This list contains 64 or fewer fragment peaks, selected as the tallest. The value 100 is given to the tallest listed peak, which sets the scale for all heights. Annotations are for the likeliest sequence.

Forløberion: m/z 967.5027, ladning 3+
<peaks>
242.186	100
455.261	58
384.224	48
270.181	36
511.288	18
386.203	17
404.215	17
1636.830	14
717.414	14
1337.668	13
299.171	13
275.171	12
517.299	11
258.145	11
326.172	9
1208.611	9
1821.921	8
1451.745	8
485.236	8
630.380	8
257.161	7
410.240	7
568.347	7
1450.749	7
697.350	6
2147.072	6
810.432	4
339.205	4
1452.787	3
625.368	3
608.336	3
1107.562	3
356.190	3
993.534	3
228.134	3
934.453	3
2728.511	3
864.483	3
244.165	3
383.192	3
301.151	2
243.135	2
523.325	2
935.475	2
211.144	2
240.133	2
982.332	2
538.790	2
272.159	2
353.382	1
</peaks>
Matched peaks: 275.171 y2; 404.215 y3; 517.299 y4; 630.380 y5; 717.414 y6; 864.483 y7; 993.534 y8; 1107.562 y9; 1208.611 y10; 1337.668 y11; 1636.830 y14; 1821.921 y16; 2147.072 y19; 270.181 b2; 384.224 b3; 455.261 b4; 568.347 b5; 625.368 b6; 1450.749 b14; 257.161 y2-H2O; 258.145 y2-NH3; 386.203 y3-H2O; 608.336 b6-NH3; 242.186 a2; 211.144 internal PI; 228.134 internal LN; 243.135 internal EI; 299.171 internal LNA; 301.151 internal DGK; 326.172 internal PID; 356.190 internal NALG; 383.192 internal PIDG; 511.288 internal PIDGK; 1451.745 b14 isotope
Leading candidate: (cam)-VLNALGEPIDGKGEIETNEFSLIEQK
Confidence: likely
Precursor neutral mass: 2899.486 Da

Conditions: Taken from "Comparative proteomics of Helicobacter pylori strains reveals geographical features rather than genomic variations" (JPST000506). The proteins had been digested by trypsin.